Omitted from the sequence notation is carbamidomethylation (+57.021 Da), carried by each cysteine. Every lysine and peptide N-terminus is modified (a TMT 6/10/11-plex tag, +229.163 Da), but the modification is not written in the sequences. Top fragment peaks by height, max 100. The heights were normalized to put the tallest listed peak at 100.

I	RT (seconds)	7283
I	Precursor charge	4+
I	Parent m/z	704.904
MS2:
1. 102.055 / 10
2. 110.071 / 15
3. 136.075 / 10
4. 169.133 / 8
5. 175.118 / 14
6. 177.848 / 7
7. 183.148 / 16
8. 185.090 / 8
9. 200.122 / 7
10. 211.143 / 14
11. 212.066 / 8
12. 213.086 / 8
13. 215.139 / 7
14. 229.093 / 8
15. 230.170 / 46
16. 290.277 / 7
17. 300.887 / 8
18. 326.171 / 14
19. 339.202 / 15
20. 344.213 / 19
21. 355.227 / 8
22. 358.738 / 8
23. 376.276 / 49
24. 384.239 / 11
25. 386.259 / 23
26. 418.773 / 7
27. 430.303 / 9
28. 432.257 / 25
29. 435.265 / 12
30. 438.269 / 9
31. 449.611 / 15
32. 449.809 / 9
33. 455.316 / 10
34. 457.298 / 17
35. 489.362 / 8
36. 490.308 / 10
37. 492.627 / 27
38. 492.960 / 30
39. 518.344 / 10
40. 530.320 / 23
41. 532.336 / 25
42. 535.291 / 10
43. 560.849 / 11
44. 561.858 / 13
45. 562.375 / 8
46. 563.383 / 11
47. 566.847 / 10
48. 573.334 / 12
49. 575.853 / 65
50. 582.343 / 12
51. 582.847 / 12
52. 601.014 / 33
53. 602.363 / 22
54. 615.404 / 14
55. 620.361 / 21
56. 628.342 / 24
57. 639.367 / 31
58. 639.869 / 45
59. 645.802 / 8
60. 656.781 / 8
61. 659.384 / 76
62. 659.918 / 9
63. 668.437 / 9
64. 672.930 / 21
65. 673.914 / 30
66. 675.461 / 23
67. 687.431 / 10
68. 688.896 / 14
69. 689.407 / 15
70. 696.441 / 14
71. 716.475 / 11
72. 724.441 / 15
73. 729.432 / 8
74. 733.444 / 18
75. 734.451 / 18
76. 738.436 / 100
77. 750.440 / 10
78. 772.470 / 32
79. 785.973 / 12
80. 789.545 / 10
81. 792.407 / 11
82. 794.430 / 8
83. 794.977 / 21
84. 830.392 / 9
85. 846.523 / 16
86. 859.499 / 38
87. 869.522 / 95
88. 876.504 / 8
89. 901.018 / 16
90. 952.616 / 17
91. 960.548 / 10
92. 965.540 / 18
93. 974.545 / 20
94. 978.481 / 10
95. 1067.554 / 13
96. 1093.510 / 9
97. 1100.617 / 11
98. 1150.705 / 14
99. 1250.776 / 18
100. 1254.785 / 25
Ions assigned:
y1 +R	175.118
y4 +LSG	432.257
y6 +AV	602.363
y7 +G	659.384
y8 +L	772.470
y9 +P	869.522
y9^2	435.265
b2 +KE	716.475
b2^2	358.738
b5^2 +PLH	532.336
b5^3	355.227
b6 +S	1150.705
b6^2	575.853
b6^3	384.239
b8^2 +PV	673.914
b8^3	449.611
b9^2 +E	738.436
b9^3	492.627
b10^2 +L	794.977
b10^3	530.320
b11^2 +E	859.499
b11^3	573.334
b13^2 +TE	974.545
b6-18^2	566.847
b9-18^2	729.432
b10-18^2	785.973
b12-18^2	901.018
b13-18^2	965.540
internal PL-28	183.148
internal SP	185.090
internal PL	211.143
internal PVE	326.171
internal PLGA	339.202
internal PLGAV	438.269
E immonium	102.055
H immonium	110.071
whole tag	230.170
b9^3 13C	492.960
Call: KEPLHSPVELETEPLGAVLSGR, probability 0.99
Modified residues: only the fixed ones; Calculated mass: 2815.5849 Da; Bonds covered: 13 of 21; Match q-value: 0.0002; Source protein: Cadherin domain-containing protein (CDHR2, A0ABI7ZII5); Position in protein: 1294-1315; Order not fixed by the main ion series: K1-E2, P3-H5, P7-V8, T12-E13, A17-V18, L19-G21

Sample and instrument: The sample was sourced from Felis catus. Sample conditions: material: kidney cortex. The peptides come from proteins digested with trypsin. Data acquired on Orbitrap Fusion Lumos.